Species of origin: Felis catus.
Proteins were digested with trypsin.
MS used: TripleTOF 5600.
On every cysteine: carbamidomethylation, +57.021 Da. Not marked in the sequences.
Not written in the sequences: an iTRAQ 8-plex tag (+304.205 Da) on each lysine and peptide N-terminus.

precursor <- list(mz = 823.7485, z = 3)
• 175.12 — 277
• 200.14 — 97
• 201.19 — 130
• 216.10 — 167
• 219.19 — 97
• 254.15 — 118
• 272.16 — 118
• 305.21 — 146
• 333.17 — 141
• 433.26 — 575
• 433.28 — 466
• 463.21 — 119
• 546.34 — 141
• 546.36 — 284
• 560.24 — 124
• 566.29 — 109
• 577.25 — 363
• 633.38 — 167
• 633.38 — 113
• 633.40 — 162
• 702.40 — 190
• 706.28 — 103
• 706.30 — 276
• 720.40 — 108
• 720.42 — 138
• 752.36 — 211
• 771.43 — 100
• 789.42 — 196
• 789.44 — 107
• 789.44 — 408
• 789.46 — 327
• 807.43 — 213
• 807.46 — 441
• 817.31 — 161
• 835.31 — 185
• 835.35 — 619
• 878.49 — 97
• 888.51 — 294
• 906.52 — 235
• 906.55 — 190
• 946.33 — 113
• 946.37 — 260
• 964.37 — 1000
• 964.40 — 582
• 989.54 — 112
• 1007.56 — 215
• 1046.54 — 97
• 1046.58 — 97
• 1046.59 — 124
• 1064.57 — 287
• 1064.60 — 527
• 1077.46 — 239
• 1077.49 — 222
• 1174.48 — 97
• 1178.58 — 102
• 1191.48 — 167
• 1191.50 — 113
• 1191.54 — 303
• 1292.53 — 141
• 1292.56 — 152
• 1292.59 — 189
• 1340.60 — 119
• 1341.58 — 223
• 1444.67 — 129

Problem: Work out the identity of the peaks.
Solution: y1 175.12, internal TN 216.10, internal TGL 272.16, tag ion 305.21, b1 433.26, y3 463.21, b2 546.36, y4 577.25, b3 633.38, b4-18 702.40, y5 706.30, b4 720.42, b5-18 789.44, b5 807.46, y6-18 817.31, y6 835.35, b6-18 888.51, b6 906.52, y7-18 946.37, y7 964.37, b7-18 989.54, b7 1007.56, b8-18 1046.58, b8 1064.60, y8 1077.46, y9-17 1174.48, y9 1191.50, y10 1292.56, y12-18 1444.67

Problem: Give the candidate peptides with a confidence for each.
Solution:
1. QLSSSVTGLTNIEEENCQR [0.99]

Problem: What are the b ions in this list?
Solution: b1, b2, b3, b4, b5, b6, b7 and b8.

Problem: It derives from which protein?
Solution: IQ motif containing GTPase activating protein 1 (IQGAP1, A0ABI7Y4J9), residues 478 to 496.

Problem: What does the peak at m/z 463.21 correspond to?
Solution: m/z 463.21 represents y3, namely the last 3 residues (CQR), charge 1+.